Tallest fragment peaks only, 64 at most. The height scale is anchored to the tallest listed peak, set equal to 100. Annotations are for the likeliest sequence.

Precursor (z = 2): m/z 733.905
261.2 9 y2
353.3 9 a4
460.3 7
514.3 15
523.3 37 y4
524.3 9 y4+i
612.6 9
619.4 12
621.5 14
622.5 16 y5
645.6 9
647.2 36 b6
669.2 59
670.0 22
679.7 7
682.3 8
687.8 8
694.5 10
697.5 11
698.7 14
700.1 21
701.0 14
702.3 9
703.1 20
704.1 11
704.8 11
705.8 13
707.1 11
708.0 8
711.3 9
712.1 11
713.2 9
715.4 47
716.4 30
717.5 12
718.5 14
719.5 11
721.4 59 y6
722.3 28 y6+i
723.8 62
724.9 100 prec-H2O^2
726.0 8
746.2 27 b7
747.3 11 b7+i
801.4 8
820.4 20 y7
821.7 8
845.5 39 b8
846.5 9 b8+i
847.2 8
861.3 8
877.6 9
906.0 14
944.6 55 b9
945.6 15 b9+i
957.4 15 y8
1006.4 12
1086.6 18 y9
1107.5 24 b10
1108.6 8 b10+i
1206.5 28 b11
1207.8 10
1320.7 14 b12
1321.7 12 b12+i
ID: (-17.03)-QIGVEHVVVYVNK (99%)
Mods: ammonia loss on the N-terminus
Elemental formula: C68H107N17O19
Calculated mass: 1465.7929 Da
Backbone bonds with an ion: 9 of 12
Protein match: Elongation factor Tu, mitochondrial (TUFM, P49411)
Position in protein: 173-185
Observed mass: 1465.795 Da

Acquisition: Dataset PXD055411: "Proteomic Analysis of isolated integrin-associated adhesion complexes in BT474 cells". The sample was prepared from Homo sapiens. The sample: strain: BT474; material: isolated integrin-associated adhesion complexes. Source instrument: LTQ FT. Fragments were measured at unit resolution, so match them within 0.5 m/z.